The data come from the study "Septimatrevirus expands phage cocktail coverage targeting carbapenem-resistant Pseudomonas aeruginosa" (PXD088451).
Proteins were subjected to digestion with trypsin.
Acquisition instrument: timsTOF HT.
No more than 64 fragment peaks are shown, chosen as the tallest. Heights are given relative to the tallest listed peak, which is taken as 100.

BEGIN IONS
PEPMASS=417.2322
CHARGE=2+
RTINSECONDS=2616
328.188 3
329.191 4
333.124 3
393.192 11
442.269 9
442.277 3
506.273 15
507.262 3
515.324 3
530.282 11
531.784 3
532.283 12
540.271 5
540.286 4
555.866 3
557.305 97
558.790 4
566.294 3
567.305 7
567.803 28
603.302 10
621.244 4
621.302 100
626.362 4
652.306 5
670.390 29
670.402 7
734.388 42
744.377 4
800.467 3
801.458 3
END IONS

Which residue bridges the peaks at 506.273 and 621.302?
The distance between the peaks is 115.029, which fits the residue mass of aspartate (D), 115.027.

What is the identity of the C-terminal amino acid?
Arginine [R].

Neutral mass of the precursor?
From (m/z − 1.00728) × 2 we get 832.450 Da.

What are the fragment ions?
393.192 → y3
506.273 → y4
621.302 → y5
734.388 → y6
328.188 → b3
329.191 → y3-CH4SO
442.277 → y4-CH4SO
557.305 → y5-CH4SO
670.390 → y6-CH4SO

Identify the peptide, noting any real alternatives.
VLDLAM[+15.9949]R [firm]

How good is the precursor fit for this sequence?
Error in ppm: +2.6 (calculated m/z 417.2311).

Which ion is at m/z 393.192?
m/z 393.192 = y3; the last 3 residues (AMR), charge 1+.

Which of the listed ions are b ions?
b3.

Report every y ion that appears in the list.
y3, y4, y5 and y6.